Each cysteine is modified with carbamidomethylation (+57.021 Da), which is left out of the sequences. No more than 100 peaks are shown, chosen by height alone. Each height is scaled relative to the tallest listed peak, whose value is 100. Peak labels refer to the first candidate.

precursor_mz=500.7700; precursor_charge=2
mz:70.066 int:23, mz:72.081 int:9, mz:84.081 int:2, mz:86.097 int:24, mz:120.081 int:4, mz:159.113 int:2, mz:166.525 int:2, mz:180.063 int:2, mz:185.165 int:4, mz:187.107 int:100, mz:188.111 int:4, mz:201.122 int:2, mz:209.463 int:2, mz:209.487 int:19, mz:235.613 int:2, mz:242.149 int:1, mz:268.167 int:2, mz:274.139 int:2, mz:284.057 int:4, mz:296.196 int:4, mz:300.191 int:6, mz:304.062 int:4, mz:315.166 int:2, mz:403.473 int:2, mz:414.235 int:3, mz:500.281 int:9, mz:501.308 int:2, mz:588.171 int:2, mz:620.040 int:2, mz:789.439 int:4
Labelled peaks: b2 (187.107) | immonium L/I (86.097) | immonium P (70.066) | immonium V (72.081) | b2 iso1 (188.111) | b4 (414.235) | internal SVQ (315.166) | y3 (274.139) | b3-H2O (268.167) | a2 (159.113) | internal QL (242.149)
Potential peptides: {"VSVQLEASPA": "about even"}

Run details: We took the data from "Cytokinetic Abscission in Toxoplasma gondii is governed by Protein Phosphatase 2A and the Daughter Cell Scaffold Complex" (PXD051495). In terms of species, the sample is from Toxoplasma gondii. Digested with trypsin. For these measurements the instrument was Q Exactive HF.